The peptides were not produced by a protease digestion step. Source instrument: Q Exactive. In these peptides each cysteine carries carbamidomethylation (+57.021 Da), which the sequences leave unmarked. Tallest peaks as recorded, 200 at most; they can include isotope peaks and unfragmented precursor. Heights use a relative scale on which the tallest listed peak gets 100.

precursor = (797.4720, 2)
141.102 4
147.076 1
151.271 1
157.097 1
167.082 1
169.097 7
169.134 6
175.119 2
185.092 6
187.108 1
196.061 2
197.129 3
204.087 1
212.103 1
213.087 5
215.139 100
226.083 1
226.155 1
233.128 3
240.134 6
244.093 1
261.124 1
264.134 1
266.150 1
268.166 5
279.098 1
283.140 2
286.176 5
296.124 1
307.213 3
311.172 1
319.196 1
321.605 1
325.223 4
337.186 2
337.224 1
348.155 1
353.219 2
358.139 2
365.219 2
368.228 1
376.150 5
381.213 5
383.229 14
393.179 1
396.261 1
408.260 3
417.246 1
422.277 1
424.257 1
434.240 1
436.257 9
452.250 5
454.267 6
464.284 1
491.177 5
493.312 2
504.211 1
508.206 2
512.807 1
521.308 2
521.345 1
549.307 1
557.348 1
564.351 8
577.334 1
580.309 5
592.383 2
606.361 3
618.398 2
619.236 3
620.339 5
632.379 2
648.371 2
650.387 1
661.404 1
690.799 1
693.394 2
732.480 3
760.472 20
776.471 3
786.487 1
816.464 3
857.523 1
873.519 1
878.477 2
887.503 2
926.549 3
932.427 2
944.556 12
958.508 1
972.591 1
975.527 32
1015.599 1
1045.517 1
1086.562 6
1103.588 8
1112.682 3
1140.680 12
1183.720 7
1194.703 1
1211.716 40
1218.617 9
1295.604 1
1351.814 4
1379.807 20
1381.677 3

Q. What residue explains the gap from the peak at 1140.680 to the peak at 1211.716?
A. Gap: 71.036 | Match: alanine (A) | Residue mass: 71.037

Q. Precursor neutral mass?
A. Computed: 1592.929 Da. Method: (m/z − 1.00728) × 2.

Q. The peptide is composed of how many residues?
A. The peptide is 17 residues long.

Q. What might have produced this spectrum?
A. {"KPVPAAPVPSPVAPAPV": "almost certain"}

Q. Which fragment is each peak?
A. 215.139 -> y2, 286.176 -> y3, 383.229 -> y4, 454.267 -> y5, 650.387 -> y7, 226.155 -> b2, 325.223 -> b3, 422.277 -> b4, 493.312 -> b5, 564.351 -> b6, 661.404 -> b7, 760.472 -> b8, 857.523 -> b9, 944.556 -> b10, 521.308 -> b11(2+), 1140.680 -> b12, 1211.716 -> b13, 606.361 -> b13(2+), 1379.807 -> b15, 197.129 -> y2-H2O, 268.166 -> y3-H2O, 365.219 -> y4-H2O, 816.464 -> y9-H2O, 307.213 -> b3-H2O, 926.549 -> b10-H2O, 732.480 -> a8, 1112.682 -> a12, 1183.720 -> a13, 1351.814 -> a15, 141.102 -> int(PA-CO), 157.097 -> int(PS-CO), 167.082 -> int(PS-H2O), 169.097 -> int(PA), 185.092 -> int(PS), 240.134 -> int(PAA), 266.150 -> int(PAP), 337.186 -> int(PAAP), 381.213 -> int(PVPS), 436.257 -> int(PVPAA), 452.250 -> int(PSPVA), 549.307 -> int(PSPVAP), 577.334 -> int(PVPSPV)

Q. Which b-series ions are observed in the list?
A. b2, b3, b4, b5, b6, b7, b8, b9, b10, b11, b12, b13 and b15.

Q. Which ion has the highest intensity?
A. m/z 215.139 is identified as y2, representing the last 2 residues (PV), charge 1+.

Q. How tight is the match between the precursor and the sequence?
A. Computed m/z 797.4718, giving +0.3 ppm error.

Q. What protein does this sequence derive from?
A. Jupiter microtubule associated homolog 1 (Jpt1, P97825, Mus musculus), residues 122 to 138.